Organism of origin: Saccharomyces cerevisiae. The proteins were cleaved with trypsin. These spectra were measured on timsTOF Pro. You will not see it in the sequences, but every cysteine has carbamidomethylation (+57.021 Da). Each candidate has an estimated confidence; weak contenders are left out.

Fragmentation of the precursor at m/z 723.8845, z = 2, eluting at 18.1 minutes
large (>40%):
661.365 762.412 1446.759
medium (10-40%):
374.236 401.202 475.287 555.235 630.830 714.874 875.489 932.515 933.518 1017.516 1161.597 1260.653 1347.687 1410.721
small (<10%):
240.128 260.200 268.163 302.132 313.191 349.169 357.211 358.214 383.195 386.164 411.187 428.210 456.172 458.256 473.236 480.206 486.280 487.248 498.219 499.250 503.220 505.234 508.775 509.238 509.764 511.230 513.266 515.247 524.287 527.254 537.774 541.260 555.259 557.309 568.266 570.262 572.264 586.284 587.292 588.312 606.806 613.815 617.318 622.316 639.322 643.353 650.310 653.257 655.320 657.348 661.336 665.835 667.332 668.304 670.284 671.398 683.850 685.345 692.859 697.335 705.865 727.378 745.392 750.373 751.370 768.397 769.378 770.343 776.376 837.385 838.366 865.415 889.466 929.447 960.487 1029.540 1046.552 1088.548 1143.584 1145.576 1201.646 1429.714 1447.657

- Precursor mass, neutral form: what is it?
  1445.754 Da, found by subtracting 1.00728 from the m/z and multiplying the difference by 2.

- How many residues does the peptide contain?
  It contains 13 residues.

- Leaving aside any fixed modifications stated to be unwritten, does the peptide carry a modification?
  None.

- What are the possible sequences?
  VSVDNGLTWTNLK
Confidence: high

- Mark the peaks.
  - 260.200: y2
- 268.163: b3-H2O
- 302.132: int SVD
- 357.211: y3-NH3
- 374.236: y3
- 383.195: b4-H2O
- 386.164: int VDNG
- 401.202: b4
- 458.256: y4-NH3
- 475.287: y4
- 487.248: a5
- 498.219: b5-NH3
- 503.220: int TWTN
- 515.247: b5
- 555.235: b6-NH3
- 572.264: b6
- 622.316: y11-NH3²⁺
- 630.830: y11²⁺
- 643.353: y5-H2O
- 661.365: y5
- 665.835: y12-NH3²⁺
- 667.332: b7-H2O
- 685.345: b7
- 714.874: parent-H2O²⁺
- 745.392: y6-NH3
- 762.412: y6
- 768.397: b8-H2O
- 769.378: b8-NH3
- 875.489: y7
- 932.515: y8
- 933.518: y8 13C
- 1029.540: y9-NH3
- 1046.552: y9
- 1143.584: y10-H2O
- 1161.597: y10
- 1260.653: y11
- 1347.687: y12
- 1446.759: parent
Another precursor seems to contribute: MIIAGAIGQEISDK, 2+, precursor 723.39. Ions: y3 349.169, b3 358.214, b6 557.309, y7 776.376, y10 1017.516, y11 1088.548, y12 1201.646